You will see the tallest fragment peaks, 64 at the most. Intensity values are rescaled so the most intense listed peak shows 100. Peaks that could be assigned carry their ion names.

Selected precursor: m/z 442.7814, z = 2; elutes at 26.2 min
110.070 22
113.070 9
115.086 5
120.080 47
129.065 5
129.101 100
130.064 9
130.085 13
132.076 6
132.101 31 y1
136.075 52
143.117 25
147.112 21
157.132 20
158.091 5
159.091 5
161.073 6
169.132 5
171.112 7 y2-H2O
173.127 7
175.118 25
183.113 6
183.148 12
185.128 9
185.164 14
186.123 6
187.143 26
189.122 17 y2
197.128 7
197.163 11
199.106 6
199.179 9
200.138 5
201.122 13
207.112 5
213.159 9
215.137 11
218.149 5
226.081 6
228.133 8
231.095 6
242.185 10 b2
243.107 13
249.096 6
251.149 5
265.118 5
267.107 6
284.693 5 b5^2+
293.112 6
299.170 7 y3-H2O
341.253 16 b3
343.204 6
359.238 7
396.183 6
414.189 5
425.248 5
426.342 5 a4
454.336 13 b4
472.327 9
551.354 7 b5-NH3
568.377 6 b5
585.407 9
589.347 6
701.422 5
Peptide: KIVINQGL (90%)
Mods: none
Elemental formula: C40H73N11O11
Calculated mass: 883.5491 Da
Precursor error: -1.0 ppm
Matched intensity: 16%
Cleavages seen: 6 of 7
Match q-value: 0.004
Measured neutral mass: 883.548 Da
Stretches of unproven order: K1-I2

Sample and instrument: The sample: organism: human gut metagenome; material: feces (ex vivo cultured gut microbiota). The proteins had been digested by trypsin. Spectra from Orbitrap Exploris 480, fragmentation method HCD.